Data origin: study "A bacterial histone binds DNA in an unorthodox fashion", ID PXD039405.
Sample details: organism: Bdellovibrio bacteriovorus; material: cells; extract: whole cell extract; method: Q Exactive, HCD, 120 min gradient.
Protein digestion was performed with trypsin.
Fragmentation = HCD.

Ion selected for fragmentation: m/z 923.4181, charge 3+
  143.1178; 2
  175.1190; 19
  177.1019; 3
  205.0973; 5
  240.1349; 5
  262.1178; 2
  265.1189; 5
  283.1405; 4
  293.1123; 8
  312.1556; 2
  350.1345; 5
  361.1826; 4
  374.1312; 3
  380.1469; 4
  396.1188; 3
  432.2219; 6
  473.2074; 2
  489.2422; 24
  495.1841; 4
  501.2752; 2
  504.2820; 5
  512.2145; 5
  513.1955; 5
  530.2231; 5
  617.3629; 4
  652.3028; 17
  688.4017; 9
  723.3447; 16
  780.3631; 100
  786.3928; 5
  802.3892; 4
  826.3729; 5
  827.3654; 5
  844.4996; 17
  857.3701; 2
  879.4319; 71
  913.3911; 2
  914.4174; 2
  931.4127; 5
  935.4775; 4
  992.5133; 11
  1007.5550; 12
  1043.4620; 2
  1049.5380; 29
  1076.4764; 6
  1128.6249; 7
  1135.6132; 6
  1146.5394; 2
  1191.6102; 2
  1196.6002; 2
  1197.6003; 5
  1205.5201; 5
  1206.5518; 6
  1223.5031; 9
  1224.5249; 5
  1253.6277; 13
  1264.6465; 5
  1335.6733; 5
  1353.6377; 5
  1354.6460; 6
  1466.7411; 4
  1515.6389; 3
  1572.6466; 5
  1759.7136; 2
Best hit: SNGDGVGGSISYEYEGFGIVGAYGAADR (almost certain)
Molecular formula: C120H174N32O44
Theoretical neutral mass: 2767.2362 Da
Error: -1.3 ppm
Bonds covered: 15 of 27
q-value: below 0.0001
Species: Escherichia coli
Neutral mass: 2767.232 Da
Peak assignments:
| m/z | ion |
|---|---|
| 780.36 | y8 |
| 879.43 | y9 |
| 1049.54 | y11 |
| 489.24 | y5 |
| 175.12 | y1 |
| 652.30 | y6 |
| 723.34 | y7 |
| 1253.63 | y13 |
| 992.51 | y10 |
| 293.11 | YE internal |
| 432.22 | y4 |
| 1572.65 | b16 |
| 826.37 | b10-18 |
| 530.22 | b6 |
| 350.13 | YEG internal |
| 512.21 | b6-18 |
| 513.20 | b6-17 |
| 205.10 | GF internal |
| 265.12 | YE-28 internal |
| 931.41 | b11 |
| 361.18 | y3 |
| 380.15 | SYE internal |
| 177.10 | GF-28 internal |
| 374.13 | b4 |
| 262.12 | GFG internal |
| 1759.71 | b18-17 |
| 1196.60 | y12 |